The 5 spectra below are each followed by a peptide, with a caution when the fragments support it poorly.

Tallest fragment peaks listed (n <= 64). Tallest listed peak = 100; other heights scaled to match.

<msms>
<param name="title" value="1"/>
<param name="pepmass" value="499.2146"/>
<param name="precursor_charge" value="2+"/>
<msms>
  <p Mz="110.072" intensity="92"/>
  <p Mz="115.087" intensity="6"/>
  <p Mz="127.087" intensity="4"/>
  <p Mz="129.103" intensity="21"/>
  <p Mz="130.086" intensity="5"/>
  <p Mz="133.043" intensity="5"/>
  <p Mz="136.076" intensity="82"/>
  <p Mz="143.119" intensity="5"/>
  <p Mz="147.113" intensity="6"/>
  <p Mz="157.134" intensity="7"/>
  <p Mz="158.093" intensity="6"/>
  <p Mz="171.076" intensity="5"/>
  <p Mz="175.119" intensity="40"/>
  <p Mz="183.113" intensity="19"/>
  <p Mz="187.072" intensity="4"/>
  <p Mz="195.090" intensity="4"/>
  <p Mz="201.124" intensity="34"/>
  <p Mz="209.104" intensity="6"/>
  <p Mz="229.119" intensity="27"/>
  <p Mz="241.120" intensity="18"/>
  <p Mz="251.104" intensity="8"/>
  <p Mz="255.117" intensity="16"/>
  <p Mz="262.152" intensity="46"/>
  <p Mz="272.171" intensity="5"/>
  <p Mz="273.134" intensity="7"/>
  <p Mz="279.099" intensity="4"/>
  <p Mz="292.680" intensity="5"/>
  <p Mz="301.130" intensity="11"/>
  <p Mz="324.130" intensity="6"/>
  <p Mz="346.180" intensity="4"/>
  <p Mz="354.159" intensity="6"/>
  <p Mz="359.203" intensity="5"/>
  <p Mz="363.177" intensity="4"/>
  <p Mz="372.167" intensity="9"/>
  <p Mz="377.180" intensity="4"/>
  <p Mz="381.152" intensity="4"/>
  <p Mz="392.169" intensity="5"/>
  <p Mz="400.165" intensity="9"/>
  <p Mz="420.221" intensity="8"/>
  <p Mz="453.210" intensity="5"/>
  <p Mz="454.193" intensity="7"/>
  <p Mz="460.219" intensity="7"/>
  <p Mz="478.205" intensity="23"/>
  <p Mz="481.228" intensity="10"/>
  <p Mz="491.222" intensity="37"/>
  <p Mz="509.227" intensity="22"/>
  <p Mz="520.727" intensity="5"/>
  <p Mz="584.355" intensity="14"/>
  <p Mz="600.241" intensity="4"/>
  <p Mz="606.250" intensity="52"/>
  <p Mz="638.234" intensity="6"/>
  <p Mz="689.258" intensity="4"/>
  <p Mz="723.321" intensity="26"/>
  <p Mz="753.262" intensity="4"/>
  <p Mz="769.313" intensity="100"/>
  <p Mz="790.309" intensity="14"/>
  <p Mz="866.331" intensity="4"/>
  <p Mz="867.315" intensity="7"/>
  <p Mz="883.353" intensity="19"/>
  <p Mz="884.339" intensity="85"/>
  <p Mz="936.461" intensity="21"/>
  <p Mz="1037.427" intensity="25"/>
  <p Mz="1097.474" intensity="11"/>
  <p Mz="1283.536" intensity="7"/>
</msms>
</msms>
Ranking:
  LDYN[Deamidated]NDSR (near certain)
Backbone bonds with an ion: 7 of 7 | Residues whose order the peaks leave open: none
Fragment annotation:
136.076  imm Y
158.093  y1-NH3
175.119  y1
201.124  a2
229.119  b2
251.104  DY-CO internal
262.152  y2
279.099  DY internal
377.180  y3
491.222  y4
606.250  y5
769.313  y6
866.331  y7-H2O
867.315  y7-NH3
884.339  y7

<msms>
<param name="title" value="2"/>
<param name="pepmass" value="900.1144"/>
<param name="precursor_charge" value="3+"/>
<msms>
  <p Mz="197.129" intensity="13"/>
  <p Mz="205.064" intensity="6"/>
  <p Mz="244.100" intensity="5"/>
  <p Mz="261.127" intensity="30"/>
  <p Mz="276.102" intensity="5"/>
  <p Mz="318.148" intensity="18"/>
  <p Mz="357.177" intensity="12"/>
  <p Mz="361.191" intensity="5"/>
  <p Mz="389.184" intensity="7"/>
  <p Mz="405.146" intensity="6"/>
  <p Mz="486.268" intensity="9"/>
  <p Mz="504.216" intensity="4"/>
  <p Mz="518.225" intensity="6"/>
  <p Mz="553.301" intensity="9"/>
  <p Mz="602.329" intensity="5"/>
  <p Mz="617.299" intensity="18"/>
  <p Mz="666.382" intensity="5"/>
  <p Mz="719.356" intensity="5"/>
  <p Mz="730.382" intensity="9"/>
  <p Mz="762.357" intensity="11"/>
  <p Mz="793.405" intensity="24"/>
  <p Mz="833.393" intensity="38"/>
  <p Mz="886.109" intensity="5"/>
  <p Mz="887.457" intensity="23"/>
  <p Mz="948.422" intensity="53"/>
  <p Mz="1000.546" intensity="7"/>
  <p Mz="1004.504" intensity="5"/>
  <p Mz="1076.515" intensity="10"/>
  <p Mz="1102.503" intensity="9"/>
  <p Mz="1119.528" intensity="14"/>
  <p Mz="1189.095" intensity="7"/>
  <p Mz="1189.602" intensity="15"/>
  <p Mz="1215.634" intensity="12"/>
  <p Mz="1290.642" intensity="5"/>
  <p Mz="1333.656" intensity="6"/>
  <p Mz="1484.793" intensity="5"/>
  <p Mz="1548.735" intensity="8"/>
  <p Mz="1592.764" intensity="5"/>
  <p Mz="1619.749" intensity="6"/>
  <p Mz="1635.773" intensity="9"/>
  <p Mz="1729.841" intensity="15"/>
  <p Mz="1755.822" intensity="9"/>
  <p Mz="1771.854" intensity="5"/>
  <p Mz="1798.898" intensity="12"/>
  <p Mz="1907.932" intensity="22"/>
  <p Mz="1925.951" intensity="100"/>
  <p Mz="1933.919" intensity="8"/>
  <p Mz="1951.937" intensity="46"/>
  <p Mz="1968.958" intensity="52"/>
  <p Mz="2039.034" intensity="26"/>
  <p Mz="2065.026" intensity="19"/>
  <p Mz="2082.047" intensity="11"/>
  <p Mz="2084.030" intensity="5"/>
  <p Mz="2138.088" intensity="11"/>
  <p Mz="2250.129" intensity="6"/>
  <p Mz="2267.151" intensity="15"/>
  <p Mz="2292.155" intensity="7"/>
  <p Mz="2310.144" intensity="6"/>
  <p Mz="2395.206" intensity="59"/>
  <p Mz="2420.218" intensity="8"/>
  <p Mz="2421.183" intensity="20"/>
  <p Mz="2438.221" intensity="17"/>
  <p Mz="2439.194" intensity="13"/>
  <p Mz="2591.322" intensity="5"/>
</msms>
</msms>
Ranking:
  LM[Oxidation]GAEVIPVHSGSATLK[Carbamyl]DAC[Carbamidomethyl]NEALR (very likely)
Backbone bonds with an ion: 14 of 24 | Residues whose order the peaks leave open: L1-M2, P8-H10, G12-A14, T15-L16, N21-R25
Fragment annotation:
197.129  b2-CH4SO
205.064  M[Oxidation]G internal
261.127  b2
276.102  M[Oxidation]GA internal
318.148  b3
357.177  GAEV internal
361.191  a4
389.184  b4
405.146  M[Oxidation]GAE internal
518.225  b5
553.301  b6-CH4SO
602.329  y5
617.299  b6
666.382  b7-CH4SO
730.382  b7
762.357  y6
833.393  y7
948.422  y8
1102.503  y9-NH3
1119.528  y9
1189.602  b12-H2O
1333.656  y11
1548.735  y14
1635.773  y15
1755.822  y16-NH3
1951.937  y18-NH3
1968.958  y18
2065.026  y19-NH3
2082.047  y19
2292.155  y21-H2O
2310.144  y21
2420.218  y23-H2O
2421.183  y23-NH3
2438.221  y23

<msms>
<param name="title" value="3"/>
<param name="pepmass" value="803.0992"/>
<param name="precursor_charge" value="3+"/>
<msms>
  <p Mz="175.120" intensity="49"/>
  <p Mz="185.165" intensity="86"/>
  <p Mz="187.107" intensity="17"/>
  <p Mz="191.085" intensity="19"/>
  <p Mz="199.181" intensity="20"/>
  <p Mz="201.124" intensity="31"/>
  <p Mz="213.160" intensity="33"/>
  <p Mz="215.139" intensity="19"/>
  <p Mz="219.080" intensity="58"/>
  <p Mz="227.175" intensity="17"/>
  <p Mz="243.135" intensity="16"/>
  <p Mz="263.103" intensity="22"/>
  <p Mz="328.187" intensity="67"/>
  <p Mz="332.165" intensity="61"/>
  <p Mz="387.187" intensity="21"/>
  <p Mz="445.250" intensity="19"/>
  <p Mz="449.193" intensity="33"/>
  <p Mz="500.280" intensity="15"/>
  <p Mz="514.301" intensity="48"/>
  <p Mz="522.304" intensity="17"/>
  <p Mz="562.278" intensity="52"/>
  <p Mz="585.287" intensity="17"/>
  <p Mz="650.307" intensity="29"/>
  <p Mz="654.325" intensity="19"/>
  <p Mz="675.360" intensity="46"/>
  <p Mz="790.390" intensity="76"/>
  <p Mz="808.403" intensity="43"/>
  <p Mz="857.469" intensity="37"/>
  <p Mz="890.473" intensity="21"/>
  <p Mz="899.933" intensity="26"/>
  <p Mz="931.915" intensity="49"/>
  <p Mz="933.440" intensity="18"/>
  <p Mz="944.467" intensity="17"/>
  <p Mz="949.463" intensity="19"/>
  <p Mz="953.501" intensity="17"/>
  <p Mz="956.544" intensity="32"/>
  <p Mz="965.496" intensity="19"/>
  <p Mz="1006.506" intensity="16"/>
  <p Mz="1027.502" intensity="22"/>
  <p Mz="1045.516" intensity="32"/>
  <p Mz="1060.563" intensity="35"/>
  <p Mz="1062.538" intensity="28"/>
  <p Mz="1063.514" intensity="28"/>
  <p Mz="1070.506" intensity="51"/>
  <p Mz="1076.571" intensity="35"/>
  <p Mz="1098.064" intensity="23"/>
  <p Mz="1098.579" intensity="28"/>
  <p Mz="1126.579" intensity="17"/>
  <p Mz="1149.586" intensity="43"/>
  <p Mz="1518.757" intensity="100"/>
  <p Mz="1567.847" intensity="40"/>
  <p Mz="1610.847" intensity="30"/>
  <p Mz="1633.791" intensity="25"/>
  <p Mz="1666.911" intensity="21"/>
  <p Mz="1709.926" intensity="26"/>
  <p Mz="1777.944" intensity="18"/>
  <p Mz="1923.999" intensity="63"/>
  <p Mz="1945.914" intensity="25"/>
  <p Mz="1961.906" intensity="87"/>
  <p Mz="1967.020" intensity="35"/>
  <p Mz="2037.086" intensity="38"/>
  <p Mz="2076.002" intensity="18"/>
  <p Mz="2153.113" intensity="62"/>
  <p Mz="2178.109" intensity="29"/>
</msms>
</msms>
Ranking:
  LVDIEQVSSTHAK[Carbamyl]VTLEPLER (long shot)
Fragment annotation:
175.120  y1
185.165  a2
213.160  b2
328.187  b3
514.301  y4
857.469  y7
953.501  b9-H2O
956.544  y8
1098.064  y19(2+)
1610.847  y14
1709.926  y15
1967.020  y17
2178.109  y19-NH3

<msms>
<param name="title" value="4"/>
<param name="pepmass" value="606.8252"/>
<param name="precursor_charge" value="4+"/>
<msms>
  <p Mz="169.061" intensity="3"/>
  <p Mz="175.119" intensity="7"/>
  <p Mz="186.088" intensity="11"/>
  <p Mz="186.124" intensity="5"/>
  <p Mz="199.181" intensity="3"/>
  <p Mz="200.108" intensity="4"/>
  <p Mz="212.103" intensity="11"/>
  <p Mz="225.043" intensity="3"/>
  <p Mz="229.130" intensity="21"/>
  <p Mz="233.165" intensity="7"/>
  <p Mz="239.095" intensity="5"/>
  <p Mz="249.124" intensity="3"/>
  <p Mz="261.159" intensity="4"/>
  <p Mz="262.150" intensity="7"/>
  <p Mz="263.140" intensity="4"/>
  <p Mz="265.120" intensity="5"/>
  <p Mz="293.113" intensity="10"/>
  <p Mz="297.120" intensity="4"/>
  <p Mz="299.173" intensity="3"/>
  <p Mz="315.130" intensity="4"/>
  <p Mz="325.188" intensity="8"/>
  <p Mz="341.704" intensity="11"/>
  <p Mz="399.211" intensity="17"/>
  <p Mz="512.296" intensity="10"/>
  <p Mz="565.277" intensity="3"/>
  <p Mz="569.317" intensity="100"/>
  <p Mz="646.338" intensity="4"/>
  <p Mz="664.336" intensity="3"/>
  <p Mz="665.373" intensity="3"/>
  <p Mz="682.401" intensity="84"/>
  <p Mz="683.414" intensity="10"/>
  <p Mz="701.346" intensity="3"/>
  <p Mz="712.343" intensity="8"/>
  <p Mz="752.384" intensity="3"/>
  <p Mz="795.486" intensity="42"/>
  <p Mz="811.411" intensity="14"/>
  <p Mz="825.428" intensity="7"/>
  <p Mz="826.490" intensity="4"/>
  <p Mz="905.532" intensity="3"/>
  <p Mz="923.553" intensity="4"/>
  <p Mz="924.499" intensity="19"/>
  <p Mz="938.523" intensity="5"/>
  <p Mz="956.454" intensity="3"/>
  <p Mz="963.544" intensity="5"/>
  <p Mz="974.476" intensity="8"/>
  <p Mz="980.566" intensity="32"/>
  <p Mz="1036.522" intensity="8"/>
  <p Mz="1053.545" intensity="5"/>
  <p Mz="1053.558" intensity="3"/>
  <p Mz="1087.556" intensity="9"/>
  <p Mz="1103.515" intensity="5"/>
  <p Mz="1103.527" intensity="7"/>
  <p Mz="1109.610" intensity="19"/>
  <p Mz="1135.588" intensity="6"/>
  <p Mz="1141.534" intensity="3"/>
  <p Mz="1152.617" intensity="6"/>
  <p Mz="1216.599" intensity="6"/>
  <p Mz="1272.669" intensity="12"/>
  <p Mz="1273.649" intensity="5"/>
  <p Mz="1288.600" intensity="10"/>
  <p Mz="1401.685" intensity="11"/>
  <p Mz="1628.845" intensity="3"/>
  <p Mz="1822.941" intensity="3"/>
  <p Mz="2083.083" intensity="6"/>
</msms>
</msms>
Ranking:
  GK[Carbamyl]LFLGHGAEVYEGQIIGIHSR (very likely)
  [Carbamyl]-GKLFLGHGAEVYEGQIIGIHSR (long shot)
Too few site-determining ions to place the modification firmly.
Backbone bonds with an ion: 17 of 21 | Residues whose order the peaks leave open: G1-K2, F4-L5, G6-H7, G8-A9
Fragment annotation under the best match:
175.119  y1
186.088  GQ internal
200.108  y3(2+)
212.103  b2-NH3
229.130  b2
233.165  LF-CO internal
261.159  LF internal
262.150  y2
263.140  VY internal
265.120  YE-CO internal
293.113  YE internal
297.120  EGQ-H2O internal
299.173  GQI internal
315.130  EGQ internal
325.188  b3-NH3
341.704  y6(2+)
399.211  y3
512.296  y4
569.317  y5
665.373  y6-NH3
682.401  y6
795.486  y7
905.532  y8-H2O
923.553  y8
924.499  b9
963.544  y9-NH3
980.566  y9
1036.522  b10-NH3
1053.545  b10
1109.610  y10
1135.588  b11-NH3
1152.617  b11
1272.669  y11
1628.845  y15
1822.941  y17
2083.083  y19

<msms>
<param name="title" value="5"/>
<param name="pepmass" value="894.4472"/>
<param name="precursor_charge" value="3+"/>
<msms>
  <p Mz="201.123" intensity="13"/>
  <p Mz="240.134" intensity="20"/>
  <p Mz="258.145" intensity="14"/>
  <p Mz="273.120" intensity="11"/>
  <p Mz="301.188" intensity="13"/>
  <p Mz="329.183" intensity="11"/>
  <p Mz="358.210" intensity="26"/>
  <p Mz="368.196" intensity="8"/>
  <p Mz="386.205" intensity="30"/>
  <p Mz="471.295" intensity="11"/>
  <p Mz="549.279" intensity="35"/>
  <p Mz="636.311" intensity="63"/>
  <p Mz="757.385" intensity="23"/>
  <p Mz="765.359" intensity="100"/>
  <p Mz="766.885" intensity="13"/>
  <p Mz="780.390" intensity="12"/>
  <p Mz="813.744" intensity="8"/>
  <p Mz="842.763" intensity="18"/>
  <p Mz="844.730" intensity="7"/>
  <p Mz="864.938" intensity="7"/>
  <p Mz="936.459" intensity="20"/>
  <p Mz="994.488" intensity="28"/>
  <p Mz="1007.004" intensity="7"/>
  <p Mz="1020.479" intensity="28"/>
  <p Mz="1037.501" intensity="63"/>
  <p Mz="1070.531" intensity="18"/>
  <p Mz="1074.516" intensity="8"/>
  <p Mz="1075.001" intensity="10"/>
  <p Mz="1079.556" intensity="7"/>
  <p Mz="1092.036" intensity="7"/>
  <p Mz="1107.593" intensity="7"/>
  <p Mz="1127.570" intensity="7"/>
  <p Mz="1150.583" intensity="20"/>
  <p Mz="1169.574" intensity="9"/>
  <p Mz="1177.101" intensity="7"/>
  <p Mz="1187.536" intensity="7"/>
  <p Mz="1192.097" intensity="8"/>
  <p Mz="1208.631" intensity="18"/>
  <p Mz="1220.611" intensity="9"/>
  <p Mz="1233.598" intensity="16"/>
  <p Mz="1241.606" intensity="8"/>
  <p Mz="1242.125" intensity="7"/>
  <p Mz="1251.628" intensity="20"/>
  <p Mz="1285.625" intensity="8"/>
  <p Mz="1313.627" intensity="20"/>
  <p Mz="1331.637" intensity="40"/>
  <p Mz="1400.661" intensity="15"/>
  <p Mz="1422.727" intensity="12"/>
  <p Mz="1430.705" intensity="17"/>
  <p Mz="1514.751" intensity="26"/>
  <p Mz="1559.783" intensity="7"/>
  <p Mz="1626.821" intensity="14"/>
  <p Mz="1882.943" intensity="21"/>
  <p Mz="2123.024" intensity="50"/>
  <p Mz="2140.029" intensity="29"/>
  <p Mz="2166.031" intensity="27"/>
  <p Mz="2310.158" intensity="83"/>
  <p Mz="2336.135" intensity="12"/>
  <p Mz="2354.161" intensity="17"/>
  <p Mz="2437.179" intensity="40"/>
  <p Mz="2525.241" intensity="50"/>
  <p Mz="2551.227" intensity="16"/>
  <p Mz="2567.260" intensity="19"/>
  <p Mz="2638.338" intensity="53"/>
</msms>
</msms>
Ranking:
  ISGAGIQESHVHDVTITK[Carbamyl]ESPNYR (very likely)
Backbone bonds with an ion: 14 of 23 | Residues whose order the peaks leave open: I1-S2, Q7-V11, H12-D13, P21-R24
Fragment annotation:
201.123  b2
240.134  b3-H2O
258.145  b3
273.120  SGAG internal
301.188  a4
329.183  b4
358.210  a5
368.196  b5-H2O
386.205  b5
549.279  y4
636.311  y5
757.385  b15-H2O(2+)
765.359  y6
864.938  b17-NH3(2+)
936.459  y7
1020.479  y8-NH3
1037.501  y8
1079.556  b11
1092.036  y18(2+)
1150.583  y9
1177.101  y20(2+)
1251.628  y10
1313.627  b13-H2O
1331.637  b13
1430.705  b14
1626.821  b16-H2O
2166.031  y18-NH3
2336.135  y20-NH3
2551.227  y23-NH3

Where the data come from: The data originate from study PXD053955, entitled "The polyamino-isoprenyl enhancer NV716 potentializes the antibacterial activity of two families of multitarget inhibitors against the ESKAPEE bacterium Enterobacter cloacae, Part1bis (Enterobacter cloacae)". The sample analysed here came from Enterobacter cloacae. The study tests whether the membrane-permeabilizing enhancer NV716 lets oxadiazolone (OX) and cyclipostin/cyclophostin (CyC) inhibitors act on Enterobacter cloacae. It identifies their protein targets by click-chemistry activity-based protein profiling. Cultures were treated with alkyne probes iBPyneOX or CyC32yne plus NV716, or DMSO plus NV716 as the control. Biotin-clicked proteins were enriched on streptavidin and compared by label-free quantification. Proteolytic enzyme: trypsin. Acquisition was done on Q Exactive Plus. The software merged each recognised isotope cluster into one peak at charge 1.